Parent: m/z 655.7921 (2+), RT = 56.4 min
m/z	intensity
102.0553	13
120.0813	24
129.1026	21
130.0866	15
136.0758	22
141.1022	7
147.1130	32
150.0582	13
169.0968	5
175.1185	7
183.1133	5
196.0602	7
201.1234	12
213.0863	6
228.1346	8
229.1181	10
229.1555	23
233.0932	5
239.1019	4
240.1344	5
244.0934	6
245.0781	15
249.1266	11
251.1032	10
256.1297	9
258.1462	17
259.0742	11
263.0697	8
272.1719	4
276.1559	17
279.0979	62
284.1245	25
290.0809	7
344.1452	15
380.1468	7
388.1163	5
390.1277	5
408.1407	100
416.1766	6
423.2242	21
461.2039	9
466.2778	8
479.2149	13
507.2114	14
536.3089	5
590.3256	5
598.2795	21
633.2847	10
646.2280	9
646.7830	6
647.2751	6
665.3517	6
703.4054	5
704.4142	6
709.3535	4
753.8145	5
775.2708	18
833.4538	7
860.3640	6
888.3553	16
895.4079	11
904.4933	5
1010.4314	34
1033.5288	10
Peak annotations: y1 +K (147.1130) | y2 +E (276.1559) | y3 +F (423.2242) | y4 +I (536.3089) | y5 +E (665.3517) | y7 +DD (895.4079) | y8 +D (1010.4314) | y9++ +K[Carbamidomethyl] (598.2795) | b3 +DK[Carbamidomethyl]D (416.1766) | b5 +DD (646.2280) | b6 +E (775.2708) | b7 +I (888.3553) | y1-H2O (129.1026) | y1-NH3 (130.0866) | y2-H2O (258.1462) | b2-NH3 (284.1245) | a7 (860.3640) | parent-H2O++ (646.7830) | parent-NH3++ (647.2751) | imm(E) (102.0553) | imm(F) (120.0813)
Call: DK[Carbamidomethyl]DDDEIFEK
Estimated confidence: more likely than not, 70%

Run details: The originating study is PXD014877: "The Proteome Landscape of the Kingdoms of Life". Experimental condition: organism: Gallus gallus; fraction: high-pH fraction 7. Digestion enzyme: trypsin. Instrument: Q Exactive (fragmentation by HCD).